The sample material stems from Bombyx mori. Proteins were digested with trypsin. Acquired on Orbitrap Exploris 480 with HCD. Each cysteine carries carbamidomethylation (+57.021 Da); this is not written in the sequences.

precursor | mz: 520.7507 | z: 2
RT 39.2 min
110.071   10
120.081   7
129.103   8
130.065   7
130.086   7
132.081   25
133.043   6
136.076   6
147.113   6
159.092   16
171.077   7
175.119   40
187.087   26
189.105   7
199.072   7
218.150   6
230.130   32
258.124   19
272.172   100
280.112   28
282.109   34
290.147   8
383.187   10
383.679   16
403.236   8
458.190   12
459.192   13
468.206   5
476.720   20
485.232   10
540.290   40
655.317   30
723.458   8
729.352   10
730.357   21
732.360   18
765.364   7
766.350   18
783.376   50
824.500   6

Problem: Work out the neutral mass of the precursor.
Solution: A neutral mass of 1039.487 Da follows from (m/z − 1.00728) × 2.

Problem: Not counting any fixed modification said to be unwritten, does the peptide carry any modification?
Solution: Nope.

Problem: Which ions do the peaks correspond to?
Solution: y1 +R = 175.119, y2 +D = 290.147, y4 +HL = 540.290, y5 +D = 655.317, y6 +Q = 783.376, y7^2 +W = 485.232, b2 +AW = 258.124, y6-18 = 765.364, y6-17 = 766.350, y6-18^2 = 383.187, y6-17^2 = 383.679, y7-17^2 = 476.720, a2 = 230.130, H immonium = 110.071, W immonium = 159.092

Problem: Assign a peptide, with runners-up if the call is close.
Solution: AWQDHLDR (almost certain, 99%)

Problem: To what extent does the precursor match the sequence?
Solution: The calculated value is m/z 520.7490, and the resulting error is +3.2 ppm.

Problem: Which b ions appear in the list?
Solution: b2.